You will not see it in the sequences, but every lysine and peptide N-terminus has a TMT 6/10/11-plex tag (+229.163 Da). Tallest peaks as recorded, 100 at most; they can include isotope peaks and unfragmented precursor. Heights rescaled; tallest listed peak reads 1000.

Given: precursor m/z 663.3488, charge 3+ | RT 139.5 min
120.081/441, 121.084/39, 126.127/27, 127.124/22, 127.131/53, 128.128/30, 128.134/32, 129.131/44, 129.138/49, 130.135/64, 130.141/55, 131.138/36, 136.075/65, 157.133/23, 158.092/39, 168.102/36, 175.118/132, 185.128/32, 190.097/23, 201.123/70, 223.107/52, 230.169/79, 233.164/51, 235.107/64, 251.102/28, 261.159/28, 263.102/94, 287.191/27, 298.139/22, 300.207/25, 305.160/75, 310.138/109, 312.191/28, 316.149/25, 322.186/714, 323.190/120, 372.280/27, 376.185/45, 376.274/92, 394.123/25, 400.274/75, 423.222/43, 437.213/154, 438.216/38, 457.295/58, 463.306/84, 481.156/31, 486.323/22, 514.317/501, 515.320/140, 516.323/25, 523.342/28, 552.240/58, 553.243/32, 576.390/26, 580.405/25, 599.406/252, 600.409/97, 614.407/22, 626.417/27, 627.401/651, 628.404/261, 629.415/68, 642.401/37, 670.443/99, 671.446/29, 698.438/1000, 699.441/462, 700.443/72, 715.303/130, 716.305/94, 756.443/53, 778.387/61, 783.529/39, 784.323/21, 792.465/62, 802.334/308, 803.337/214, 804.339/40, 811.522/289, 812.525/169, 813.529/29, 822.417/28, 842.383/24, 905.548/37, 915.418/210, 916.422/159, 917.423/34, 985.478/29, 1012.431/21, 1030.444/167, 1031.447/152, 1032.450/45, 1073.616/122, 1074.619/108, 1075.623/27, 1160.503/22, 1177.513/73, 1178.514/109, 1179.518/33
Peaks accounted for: 175.118 = y1 +R, 322.186 = y2 +F, 437.213 = y3 +D, 552.240 = y4 +D, 715.303 = y5 +Y, 802.334 = y6 +S, 915.418 = y7 +L, 1030.444 = y8 +D, 1177.513 = y9 +F, 287.191 = b1 +G, 400.274 = b2 +L, 457.295 = b3 +G, 514.317 = b4 +G, 627.401 = b5 +I, 698.438 = b6 +A, 811.522 = b7 +L, 1073.616 = b9 +FD, 158.092 = y1-NH3, 305.160 = y2-NH3, 784.323 = y6-H2O, 1012.431 = y8-H2O, 372.280 = a2, 486.323 = a4, 599.406 = a5, 670.443 = a6, 783.529 = a7, 157.133 = int. IA-CO, 185.128 = int. IA, 201.123 = int. LS, 223.107 = int. SY-CO, 233.164 = int. LF-CO, 235.107 = int. FD-CO, 251.102 = int. SY, 261.159 = int. LF, 263.102 = int. FD, 298.139 = int. DLS-H2O, 316.149 = int. DLS, 376.185 = int. LFD, 394.123 = int. YDD, 481.156 = int. SYDD, 120.081 = immonium F, 136.075 = immonium Y, 230.169 = intact tag, 126.127 = tag reporter, 127.124 = tag reporter, 127.131 = tag reporter, 128.128 = tag reporter, 128.134 = tag reporter, 129.131 = tag reporter, 129.138 = tag reporter, 130.135 = tag reporter, 130.141 = tag reporter, 131.138 = tag reporter, 121.084 = immonium F isotope, 323.190 = y2 isotope, 438.216 = y3 isotope, 515.320 = b4 isotope, 516.323 = b4 2nd isotope, 553.243 = y4 isotope, 600.409 = a5 isotope, 628.404 = b5 isotope, 671.446 = a6 isotope, 699.441 = b6 isotope, 700.443 = b6 2nd isotope, 716.305 = y5 isotope, 803.337 = y6 isotope, 804.339 = y6 2nd isotope, 812.525 = b7 isotope, 813.529 = b7 2nd isotope, 916.422 = y7 isotope, 917.423 = y7 2nd isotope, 1031.447 = y8 isotope, 1032.450 = y8 2nd isotope, 1074.619 = b9 isotope, 1075.623 = b9 2nd isotope
Possible identities:
1. GLGGIALFDLSYDDFR (prob. 0.99)
Chemical formula: C89[13C]4H139N20[15N]O27
Monoisotopic mass: 1987.0254 Da
Mass error: -0.4 ppm
Explained intensity: 89%
Backbone bonds with an ion: 15 of 15
From protein: Chitinase-like protein Idgf1 (Idgf1, Q8MM24)
Residues: 405-420

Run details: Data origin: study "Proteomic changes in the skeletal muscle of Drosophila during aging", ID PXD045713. Sampled organism(s): Drosophila melanogaster. Sample details: run type: fraction series; strain: w1118; material: thorax (skeletal muscle), male; mixed conditions: age 1 week and 8 weeks; fraction: 4. Peptides were generated by digestion with trypsin. Mass spectrometer Orbitrap Fusion, fragmentation HCD.